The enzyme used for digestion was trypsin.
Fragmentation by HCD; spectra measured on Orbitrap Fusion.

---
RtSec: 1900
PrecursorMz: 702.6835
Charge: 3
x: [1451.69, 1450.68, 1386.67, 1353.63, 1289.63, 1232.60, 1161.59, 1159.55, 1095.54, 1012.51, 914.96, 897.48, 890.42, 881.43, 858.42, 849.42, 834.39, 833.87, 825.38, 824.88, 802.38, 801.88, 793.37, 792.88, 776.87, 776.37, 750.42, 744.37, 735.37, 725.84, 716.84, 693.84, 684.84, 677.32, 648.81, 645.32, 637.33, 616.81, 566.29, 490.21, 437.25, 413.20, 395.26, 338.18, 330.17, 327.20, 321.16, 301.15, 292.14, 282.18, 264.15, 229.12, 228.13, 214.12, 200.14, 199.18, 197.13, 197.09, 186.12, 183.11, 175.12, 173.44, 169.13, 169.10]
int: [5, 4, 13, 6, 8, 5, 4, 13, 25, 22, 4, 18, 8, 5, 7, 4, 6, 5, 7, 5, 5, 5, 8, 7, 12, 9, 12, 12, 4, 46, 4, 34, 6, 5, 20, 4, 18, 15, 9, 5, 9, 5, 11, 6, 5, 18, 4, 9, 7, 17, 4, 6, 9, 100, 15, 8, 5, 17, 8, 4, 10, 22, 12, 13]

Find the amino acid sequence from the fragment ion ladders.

Neutral precursor mass: 2105.029 Da, from m/z 702.6835 at charge 3+.

Stepping through the y ions from the C-terminus, beginning from water plus a proton (19.018):
y1 175.12: +156.10 = R
y2 338.18: +163.06 = Y
y3 437.25: +99.07 = V
y4 566.29: +129.04 = E
y5 637.33: +71.04 = A
y6 750.42: +113.09 = L/I
y7 897.48: +147.06 = F
y8 1012.51: +115.03 = D
y9 1159.55: +147.04 = M(+15.99)
y11 1353.63: +194.08 = possibly G + H (order not shown)
y12 1450.68: +97.05 = P
From the last y ion to the intact peptide (MH+): 655.36 = residues not identified by this step

Reading from the N-terminal end, the b series starts at a proton (1.007):
b2 214.12: +213.11 = possibly G + R, or N + V (order not shown)
b3 327.20: +113.08 = L/I

b 327.20 plus y 1450.68 differs from the neutral mass plus two protons by 329.16 = residues not identified by this step

Combined: [213.11]L[329.16]P[194.08]M[+15.9949]DFLAEVYR. These steps give only the mass of each gap. L = Leu or Ile.

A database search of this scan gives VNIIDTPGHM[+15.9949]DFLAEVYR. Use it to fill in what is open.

VN weighs 213.111, for the gap of 213.11.
IDT weighs 329.159, for the gap of 329.16.
GH weighs 194.080, for the gap of 194.08.
Peptide mass: 2105.025 Da (calculated).

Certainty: very high, 99%
Identified fragments: 175.12 = y1 | 338.18 = y2 | 437.25 = y3 | 566.29 = y4 | 637.33 = y5 | 750.42 = y6 | 897.48 = y7 | 1012.51 = y8 | 1159.55 = y9 | 648.81 = y10++ | 1353.63 = y11 | 677.32 = y11++ | 1450.68 = y12 | 725.84 = y12++ | 776.37 = y13++ | 833.87 = y14++ | 890.42 = y15++ | 214.12 = b2 | 327.20 = b3 | 321.16 = y2-NH3 | 1095.54 = y9-CH4SO | 1232.60 = y10-CH4SO | 616.81 = y10-CH4SO++ | 1289.63 = y11-CH4SO | 645.32 = y11-CH4SO++ | 1386.67 = y12-CH4SO | 693.84 = y12-CH4SO++ | 716.84 = y12-H2O++ | 744.37 = y13-CH4SO++ | 801.88 = y14-CH4SO++ | 824.88 = y14-H2O++ | 858.42 = y15-CH4SO++ | 197.09 = b2-NH3 | 1451.69 = b13-H2O | 186.12 = a2 | 200.14 = int. NI-CO | 228.13 = int. NI | 229.12 = int. ID | 292.14 = int. PGH | 330.17 = int. IDT | 776.87 = y13++ M+1 | 802.38 = y14-CH4SO++ M+1 | 825.38 = y14-H2O++ M+1